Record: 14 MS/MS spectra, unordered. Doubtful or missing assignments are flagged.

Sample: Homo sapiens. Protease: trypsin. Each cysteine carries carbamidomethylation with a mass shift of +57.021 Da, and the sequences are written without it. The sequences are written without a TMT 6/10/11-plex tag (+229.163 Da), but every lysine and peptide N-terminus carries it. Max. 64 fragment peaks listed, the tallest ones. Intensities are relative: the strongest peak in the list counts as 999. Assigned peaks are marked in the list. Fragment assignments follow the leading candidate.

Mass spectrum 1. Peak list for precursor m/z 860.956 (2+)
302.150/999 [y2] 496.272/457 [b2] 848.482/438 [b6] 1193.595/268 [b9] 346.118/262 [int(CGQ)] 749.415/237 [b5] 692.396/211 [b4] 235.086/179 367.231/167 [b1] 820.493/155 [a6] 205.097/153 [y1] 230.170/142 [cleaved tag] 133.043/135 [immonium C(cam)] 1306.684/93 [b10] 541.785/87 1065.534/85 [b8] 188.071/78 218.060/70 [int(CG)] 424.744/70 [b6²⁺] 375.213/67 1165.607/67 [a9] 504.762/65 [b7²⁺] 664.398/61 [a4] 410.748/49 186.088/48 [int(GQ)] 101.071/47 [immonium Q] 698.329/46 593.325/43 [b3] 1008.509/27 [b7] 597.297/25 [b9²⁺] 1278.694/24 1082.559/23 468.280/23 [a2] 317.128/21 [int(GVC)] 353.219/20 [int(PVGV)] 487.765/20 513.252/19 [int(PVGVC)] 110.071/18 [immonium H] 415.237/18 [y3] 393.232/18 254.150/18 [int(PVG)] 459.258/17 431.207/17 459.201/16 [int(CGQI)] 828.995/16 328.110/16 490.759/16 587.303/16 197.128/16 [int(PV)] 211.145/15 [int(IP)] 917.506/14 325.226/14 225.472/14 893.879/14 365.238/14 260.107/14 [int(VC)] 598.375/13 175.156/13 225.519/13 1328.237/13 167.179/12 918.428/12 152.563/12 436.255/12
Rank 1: HEPVGVCGQIIPW
Confidence: confident, 99%
Other contenders: none
Theoretical neutral mass: 1719.8970 Da
Cleavages seen: 12 of 12
Specificity: one end was not made by the enzyme

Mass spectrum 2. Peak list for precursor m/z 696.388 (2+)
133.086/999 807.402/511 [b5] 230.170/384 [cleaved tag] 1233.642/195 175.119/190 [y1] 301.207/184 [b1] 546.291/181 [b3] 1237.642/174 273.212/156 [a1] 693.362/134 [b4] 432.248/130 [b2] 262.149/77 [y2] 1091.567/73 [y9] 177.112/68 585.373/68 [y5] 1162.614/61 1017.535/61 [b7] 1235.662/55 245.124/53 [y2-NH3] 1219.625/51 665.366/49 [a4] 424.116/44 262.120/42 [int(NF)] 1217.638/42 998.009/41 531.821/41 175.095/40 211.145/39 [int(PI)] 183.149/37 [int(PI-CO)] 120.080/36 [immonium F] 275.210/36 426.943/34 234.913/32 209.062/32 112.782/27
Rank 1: AMNFNPIISR
Confidence: confident, 99%
Other contenders: none
Theoretical neutral mass: 1390.7594 Da
Cleavages seen: 8 of 9
Specificity: one end was not made by the enzyme

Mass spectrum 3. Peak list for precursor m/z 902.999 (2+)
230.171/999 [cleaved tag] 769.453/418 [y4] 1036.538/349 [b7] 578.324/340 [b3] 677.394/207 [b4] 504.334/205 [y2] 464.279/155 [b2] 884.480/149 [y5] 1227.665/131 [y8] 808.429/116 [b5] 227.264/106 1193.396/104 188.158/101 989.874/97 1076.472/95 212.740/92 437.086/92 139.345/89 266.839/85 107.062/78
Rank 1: PHNVMIDHQQK
Confidence: confident, 99%
Other contenders: none
Theoretical neutral mass: 1803.9820 Da
Cleavages seen: 7 of 10

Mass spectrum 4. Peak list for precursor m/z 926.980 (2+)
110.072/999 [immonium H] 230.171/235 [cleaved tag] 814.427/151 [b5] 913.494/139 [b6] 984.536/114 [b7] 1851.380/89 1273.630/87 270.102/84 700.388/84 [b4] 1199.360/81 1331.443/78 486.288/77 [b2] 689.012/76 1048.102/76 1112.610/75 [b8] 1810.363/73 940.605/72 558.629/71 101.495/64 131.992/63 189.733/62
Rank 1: QQVDNVAQCHIQLA
Confidence: fairly confident, 90%
Other contenders: none
Theoretical neutral mass: 1851.9464 Da
Cleavages seen: 6 of 13
Specificity: one end was not made by the enzyme

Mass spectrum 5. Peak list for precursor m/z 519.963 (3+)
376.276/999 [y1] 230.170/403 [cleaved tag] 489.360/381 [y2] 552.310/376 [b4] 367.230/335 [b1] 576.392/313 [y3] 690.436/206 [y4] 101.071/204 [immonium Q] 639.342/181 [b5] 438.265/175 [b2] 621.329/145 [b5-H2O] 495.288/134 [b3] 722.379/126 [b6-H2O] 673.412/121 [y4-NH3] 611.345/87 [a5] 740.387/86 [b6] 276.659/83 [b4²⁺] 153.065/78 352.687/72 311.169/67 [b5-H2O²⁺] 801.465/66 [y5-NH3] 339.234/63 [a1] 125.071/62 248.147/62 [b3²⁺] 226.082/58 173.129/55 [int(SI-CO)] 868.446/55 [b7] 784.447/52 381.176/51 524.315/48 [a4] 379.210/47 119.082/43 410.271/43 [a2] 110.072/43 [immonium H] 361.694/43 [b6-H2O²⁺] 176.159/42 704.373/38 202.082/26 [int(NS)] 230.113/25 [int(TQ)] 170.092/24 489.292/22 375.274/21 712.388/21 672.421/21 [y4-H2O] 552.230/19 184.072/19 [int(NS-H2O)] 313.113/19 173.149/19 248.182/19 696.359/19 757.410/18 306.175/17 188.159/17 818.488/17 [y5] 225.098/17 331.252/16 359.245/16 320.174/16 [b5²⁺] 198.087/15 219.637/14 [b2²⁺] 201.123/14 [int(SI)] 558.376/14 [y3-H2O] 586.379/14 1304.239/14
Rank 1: HAGGSTQNSIK
Confidence: confident, 99%
Other contenders: none
Theoretical neutral mass: 1556.8676 Da
Cleavages seen: 10 of 10
Specificity: one end was not made by the enzyme

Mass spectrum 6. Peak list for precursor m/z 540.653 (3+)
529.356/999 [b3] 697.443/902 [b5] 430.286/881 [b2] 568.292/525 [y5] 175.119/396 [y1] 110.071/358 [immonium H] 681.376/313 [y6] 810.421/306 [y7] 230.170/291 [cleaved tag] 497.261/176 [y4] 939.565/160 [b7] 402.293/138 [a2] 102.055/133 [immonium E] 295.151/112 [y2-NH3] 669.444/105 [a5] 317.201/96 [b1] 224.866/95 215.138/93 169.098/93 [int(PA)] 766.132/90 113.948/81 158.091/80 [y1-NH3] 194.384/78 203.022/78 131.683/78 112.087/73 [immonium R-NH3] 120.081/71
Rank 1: SIVPALEIANAHR
Confidence: confident, 99%
Other contenders: none
Theoretical neutral mass: 1618.9358 Da
Cleavages seen: 9 of 12
Specificity: one end was not made by the enzyme

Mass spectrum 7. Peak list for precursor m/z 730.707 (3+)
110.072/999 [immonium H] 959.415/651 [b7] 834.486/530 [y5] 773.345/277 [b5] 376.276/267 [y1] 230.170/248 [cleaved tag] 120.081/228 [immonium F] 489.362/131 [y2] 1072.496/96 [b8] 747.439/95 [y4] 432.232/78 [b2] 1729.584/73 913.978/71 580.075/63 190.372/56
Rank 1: DSPEDADLFHSEEIK
Confidence: confident, 99%
Other contenders: none
Theoretical neutral mass: 2189.0894 Da
Cleavages seen: 8 of 14
Specificity: one end was not made by the enzyme

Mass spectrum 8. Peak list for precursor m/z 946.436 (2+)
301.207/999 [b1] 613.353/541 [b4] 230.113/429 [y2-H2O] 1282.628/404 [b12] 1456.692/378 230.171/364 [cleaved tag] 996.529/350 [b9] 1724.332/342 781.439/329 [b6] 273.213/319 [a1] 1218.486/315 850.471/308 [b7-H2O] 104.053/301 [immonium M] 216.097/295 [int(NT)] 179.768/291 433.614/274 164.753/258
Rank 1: APNTPASGANGDGSMSQT
Confidence: fairly confident, 90%
Other contenders: none
Theoretical neutral mass: 1890.8581 Da
Cleavages seen: 5 of 17
Specificity: one end was not made by the enzyme

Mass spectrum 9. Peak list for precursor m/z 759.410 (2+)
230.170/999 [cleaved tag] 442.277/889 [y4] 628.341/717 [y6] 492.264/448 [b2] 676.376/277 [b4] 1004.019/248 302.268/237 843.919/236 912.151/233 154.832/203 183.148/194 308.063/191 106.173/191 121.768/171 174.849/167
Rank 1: FDIAVDGEPLGR
Confidence: fairly confident, 85%
Other contenders: none
Theoretical neutral mass: 1516.8088 Da
Cleavages seen: 4 of 11
Specificity: one end was not made by the enzyme

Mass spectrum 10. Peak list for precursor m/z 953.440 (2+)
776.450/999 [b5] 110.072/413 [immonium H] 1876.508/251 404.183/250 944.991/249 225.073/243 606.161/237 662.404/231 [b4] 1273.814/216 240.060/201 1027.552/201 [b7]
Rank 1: VLGYNHNGEWCEAQ
Confidence: tentative, 60%
Other contenders: none

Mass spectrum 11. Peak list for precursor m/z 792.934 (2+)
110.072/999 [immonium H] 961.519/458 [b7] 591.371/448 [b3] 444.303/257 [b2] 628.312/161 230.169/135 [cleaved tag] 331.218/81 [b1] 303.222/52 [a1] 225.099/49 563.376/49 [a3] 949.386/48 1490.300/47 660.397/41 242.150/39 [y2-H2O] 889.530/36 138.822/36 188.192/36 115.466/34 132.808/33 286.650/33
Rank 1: TLFPGTDHINQL
Confidence: leaning, 65%
Other contenders: none

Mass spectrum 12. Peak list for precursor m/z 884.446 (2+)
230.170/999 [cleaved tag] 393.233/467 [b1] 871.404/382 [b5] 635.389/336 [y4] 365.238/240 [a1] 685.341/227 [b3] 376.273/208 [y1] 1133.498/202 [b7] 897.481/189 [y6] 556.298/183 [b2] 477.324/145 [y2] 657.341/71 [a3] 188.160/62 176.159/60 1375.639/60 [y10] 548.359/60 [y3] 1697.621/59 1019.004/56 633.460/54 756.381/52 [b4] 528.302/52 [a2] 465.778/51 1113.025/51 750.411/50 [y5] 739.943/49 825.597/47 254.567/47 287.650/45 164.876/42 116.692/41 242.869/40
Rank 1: YYEADFDSATK
Confidence: confident, 99%
Other contenders: none
Theoretical neutral mass: 1766.8769 Da
Cleavages seen: 10 of 10
Specificity: one end was not made by the enzyme

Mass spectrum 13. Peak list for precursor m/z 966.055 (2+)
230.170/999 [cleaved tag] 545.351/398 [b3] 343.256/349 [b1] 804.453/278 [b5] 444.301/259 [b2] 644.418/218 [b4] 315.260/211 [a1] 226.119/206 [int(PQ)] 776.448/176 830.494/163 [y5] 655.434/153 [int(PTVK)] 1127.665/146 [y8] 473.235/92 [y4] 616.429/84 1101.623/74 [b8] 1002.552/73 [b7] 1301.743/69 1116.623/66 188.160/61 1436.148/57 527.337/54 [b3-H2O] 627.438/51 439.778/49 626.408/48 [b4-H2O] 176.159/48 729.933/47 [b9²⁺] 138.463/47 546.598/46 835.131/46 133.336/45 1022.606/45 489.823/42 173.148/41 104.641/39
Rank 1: LTTVCPTVKPQTQ
Confidence: confident, 99%
Other contenders: none
Theoretical neutral mass: 1930.0963 Da
Cleavages seen: 8 of 12
Specificity: one end was not made by the enzyme

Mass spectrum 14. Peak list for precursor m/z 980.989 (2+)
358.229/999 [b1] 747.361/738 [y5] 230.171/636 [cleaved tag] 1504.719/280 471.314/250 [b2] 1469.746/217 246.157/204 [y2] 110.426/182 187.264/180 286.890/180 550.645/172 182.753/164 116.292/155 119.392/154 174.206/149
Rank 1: QIINNTEGDWWEAR
Confidence: fairly confident, 90%
Other contenders: none
Theoretical neutral mass: 1959.9642 Da
Cleavages seen: 4 of 13
Specificity: one end was not made by the enzyme